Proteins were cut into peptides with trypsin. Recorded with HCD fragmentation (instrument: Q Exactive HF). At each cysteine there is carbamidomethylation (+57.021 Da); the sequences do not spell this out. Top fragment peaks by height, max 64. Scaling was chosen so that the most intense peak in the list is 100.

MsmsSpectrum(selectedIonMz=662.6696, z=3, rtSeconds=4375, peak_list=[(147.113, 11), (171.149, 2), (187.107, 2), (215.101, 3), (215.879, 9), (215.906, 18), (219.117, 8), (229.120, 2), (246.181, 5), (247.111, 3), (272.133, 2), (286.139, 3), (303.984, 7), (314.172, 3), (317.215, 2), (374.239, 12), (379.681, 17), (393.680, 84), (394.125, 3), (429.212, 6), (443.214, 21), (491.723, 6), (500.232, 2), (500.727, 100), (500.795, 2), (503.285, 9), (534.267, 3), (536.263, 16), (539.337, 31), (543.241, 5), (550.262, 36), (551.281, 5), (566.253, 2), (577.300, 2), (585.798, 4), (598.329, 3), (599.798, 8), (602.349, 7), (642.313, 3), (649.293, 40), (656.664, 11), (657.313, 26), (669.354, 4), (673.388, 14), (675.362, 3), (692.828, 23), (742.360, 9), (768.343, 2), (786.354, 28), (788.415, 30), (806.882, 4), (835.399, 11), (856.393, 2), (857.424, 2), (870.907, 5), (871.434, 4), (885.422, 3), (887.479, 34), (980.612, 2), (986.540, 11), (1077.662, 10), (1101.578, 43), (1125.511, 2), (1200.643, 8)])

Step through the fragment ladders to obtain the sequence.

The precursor at m/z 662.6696, charge 3+, has a neutral mass of 1984.987 Da.

y ladder as read from the C-terminus, with water plus a proton (19.018) as the base:
y1 147.113: +128.095 = K
y2 246.181: +99.068 = V
y3 317.215: +71.034 = A
y4 374.239: +57.024 = G
y5 503.285: +129.046 = E
y6 602.349: +99.064 = V
y7 673.388: +71.039 = A
y8 788.415: +115.027 = D
y9 887.479: +99.064 = V
y11 1101.578: +214.099 = tentatively D + V, order unknown
y12 1200.643: +99.065 = V
Going from the last y ion to the whole peptide (MH+): 785.35 = an unresolved gap

Start at 1.007 (a proton) and follow the b series from the N-terminus:
b2 272.133: +271.126 = tentatively D + R, order unknown
b4 534.267: +262.134 = tentatively V + Y, order unknown
b5 649.293: +115.026 = D
b6 786.354: +137.061 = H
b7 885.422: +99.068 = V

These singly charged ions give only part of the sequence: [271.126][262.134]DHV[214.099]VDAVEGAVK.

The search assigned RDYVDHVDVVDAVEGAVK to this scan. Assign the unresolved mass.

RD weighs 271.128, for the gap of 271.126.
YV weighs 262.132, for the gap of 262.134.
DV weighs 214.095, for the gap of 214.099.
The peptide's calculated mass is 1984.985 Da.

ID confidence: 99%
Fragment annotation: 500.727 (b8(2+)); 393.680 (b6(2+)); 1101.578 (y11); 649.293 (b5); 550.262 (b9(2+)); 887.479 (y9); 788.415 (y8); 786.354 (b6); 657.313 (b11(2+)); 692.828 (b12(2+)); 443.214 (b7(2+)); 673.388 (y7); 374.239 (y4); 656.664 (p-H2O(3+)); 835.399 (b15(2+)); 147.113 (y1); 503.285 (y5); 742.360 (b13(2+)); 599.798 (b10(2+)); 1200.643 (y12); 602.349 (y6); 491.723 (b8-H2O(2+)); 246.181 (y2); 870.907 (b16(2+)); 806.882 (b14(2+)); 669.354 (y13(2+)); 286.139 (int(VDA)); 534.267 (b4); 314.172 (int(VDV)); 885.422 (b7); 215.101 (int(VD)); 768.343 (b6-H2O); 317.215 (y3); 857.424 (a7); 187.107 (int(VD-CO)); 229.120 (int(VE)); 272.133 (b2)